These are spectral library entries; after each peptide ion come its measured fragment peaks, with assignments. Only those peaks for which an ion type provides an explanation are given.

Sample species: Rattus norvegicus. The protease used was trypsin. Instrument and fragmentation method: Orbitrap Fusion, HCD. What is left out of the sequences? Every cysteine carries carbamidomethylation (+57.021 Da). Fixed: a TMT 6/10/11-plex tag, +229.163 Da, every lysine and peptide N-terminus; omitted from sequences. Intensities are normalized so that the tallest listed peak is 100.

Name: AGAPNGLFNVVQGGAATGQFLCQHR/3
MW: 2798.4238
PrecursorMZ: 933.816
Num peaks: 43
120.0806 55 immonium F
158.0922 6 y1-NH3
175.1188 18 y1
186.0872 7 int QG
212.1028 12 int PN
230.1701 17 tag ion
262.1186 18 int FN
269.1244 14 int PNG
273.2124 4 a1
287.1349 4 int TGQ
289.0965 4 int CQ
295.1514 8 y2-NH3
301.2074 11 b1
312.1779 8 y2
333.1558 4 int GQF
358.2292 18 b2
361.1873 4 int FNV
401.2715 21 a3
426.1553 4 int CQH
429.2663 86 b3
440.2364 6 y3
583.2406 4 y4-NH3
600.2676 7 y4
612.3674 4 a5
640.3623 19 b5
643.3210 4 int PNGLFN
669.3893 9 a6
679.3732 3 b6-H2O
697.3838 100 b6
713.3514 5 y5
782.4730 26 a7
793.4418 6 b7-NH3
810.4678 50 b7
860.4198 6 y6
929.5413 4 a8
957.5359 11 b8
1045.4985 6 y8
1071.5790 18 b9
1146.5469 5 y9
1170.6475 3 b10
1217.5844 4 y10
1402.6647 5 y13
1403.6665 7 y13 M+1
How sure: confident, 99%

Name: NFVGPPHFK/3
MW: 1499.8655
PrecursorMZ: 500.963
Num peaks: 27
120.0806 4 immonium F
207.1239 3 int PH-CO
230.1700 15 tag ion
235.1187 6 int PH
257.1396 2 int HF-CO
285.1345 2 int HF
316.2182 3 a1
330.7052 8 y3++
344.2133 19 b1
376.2762 23 y1
379.2320 4 y4++
427.7582 3 y5++
456.2690 1 y6++
463.2869 16 a2
489.7719 1 b7++
491.2816 50 b2
523.3444 51 y2
562.3554 6 a3
590.3503 18 b3
619.3770 2 a4
630.3453 1 b4-NH3
647.3715 100 b4
660.4034 19 y3
744.4246 1 b5
757.4561 19 y4
854.5090 1 y5
911.5297 2 y6
How sure: confident, 99%